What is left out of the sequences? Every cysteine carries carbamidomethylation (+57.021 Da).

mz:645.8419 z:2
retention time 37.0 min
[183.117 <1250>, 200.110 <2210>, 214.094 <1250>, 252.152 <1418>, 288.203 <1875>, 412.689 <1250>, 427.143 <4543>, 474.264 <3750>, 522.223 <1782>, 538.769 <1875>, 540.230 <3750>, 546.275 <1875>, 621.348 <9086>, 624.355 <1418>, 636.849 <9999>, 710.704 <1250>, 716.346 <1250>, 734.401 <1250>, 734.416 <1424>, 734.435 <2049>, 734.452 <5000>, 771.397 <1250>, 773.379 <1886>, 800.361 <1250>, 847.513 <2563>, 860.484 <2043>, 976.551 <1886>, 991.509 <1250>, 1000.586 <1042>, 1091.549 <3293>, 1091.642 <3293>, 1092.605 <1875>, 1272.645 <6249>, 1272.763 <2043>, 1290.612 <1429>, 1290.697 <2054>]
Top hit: QADELLFWIR
Est. probability: 99%
Modifications: none | Theoretical neutral mass: 1289.6768 Da | Mass error: -5.9 ppm | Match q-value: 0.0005 | Organism: Opisthorchis viverrini | Measured neutral mass: 1289.669 Da | Order taken from the database: Q1-A2, I9-R10
Assigned peaks: 200.110 is b2+, 288.203 is y2+, 427.143 is b4-NH3+, 474.264 is y3+, 540.230 is b5-NH3+, 621.348 is y4+, 636.849 is p-H2O++, 734.435 is y5+, 800.361 is b7-NH3+, 847.513 is y6+, 976.551 is y7+, 1091.549 is y8+

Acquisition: organism=Opisthorchis viverrini. Recorded for this sample: material: 120k extracellular vesicles from adult worm excretory/secretory products; medium: RPMI 1640 with 1% glucose; extract: intravesicular cargo proteins (sonication release); fraction: gel slice 3. Digest: trypsin. Recorded on TripleTOF 6600.